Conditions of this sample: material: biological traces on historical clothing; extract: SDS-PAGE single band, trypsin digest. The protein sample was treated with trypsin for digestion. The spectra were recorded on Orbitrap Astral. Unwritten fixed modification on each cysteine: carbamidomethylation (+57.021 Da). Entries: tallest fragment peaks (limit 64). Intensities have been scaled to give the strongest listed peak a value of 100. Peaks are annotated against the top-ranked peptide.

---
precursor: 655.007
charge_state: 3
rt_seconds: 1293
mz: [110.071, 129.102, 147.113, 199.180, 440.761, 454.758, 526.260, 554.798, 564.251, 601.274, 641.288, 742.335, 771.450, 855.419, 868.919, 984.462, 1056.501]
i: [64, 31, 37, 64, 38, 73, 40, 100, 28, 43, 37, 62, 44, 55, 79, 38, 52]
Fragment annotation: 110.071 [immonium H] | 199.180 [a2] | 454.758 [b8^2] | 526.260 [y4] | 554.798 [b10^2] | 641.288 [y5] | 742.335 [y6] | 771.450 [b7] | 855.419 [y7] | 868.919 [y15^2] | 984.462 [y8]
Peptide candidates:
1. LISRPGFHAELTDYTSR (99%)
Modified residues: none
Chemical formula: C87H135N25O27
Backbone bonds with an ion: 8 of 16
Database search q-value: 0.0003
Observed mass: 1961.999 Da